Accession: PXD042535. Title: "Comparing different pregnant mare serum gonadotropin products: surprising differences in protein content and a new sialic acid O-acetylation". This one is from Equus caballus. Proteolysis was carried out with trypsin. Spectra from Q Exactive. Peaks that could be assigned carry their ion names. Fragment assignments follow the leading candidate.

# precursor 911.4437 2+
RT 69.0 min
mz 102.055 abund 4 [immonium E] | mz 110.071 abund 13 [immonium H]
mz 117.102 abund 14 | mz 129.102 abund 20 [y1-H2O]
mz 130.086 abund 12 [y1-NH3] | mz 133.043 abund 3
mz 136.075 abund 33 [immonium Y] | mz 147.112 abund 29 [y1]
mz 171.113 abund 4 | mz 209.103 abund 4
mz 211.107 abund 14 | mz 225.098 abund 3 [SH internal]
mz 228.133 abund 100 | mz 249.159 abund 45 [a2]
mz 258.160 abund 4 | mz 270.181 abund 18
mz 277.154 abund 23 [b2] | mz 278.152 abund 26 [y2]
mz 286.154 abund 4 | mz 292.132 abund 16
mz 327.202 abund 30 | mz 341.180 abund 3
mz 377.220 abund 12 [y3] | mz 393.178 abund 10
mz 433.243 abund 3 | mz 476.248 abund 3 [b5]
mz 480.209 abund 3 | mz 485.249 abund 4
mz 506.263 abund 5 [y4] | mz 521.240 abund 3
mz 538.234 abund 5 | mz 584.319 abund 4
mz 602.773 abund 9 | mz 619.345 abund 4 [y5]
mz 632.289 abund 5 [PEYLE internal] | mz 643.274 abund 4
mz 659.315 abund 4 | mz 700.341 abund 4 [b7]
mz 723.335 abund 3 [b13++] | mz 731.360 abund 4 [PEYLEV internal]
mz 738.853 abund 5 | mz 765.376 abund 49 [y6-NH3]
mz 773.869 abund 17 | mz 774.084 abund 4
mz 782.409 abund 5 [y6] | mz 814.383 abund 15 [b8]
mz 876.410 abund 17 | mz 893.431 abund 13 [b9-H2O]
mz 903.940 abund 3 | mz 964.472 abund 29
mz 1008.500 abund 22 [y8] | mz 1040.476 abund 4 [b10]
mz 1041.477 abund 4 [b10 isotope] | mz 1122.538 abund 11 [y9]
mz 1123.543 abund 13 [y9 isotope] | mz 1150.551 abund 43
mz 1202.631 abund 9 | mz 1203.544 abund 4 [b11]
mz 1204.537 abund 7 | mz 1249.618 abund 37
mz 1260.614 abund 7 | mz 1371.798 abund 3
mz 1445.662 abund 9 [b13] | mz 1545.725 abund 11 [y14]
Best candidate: YIAGASHNPEYLEVMK, probability 99%
Formula: C82H124N20O25S
Error: -2.1 ppm
Intensity explained: 48%
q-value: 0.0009
Specificity: one end was not made by the enzyme
Stretches of unproven order: Y1-I2, A3-A5, S6-H7, P9-E10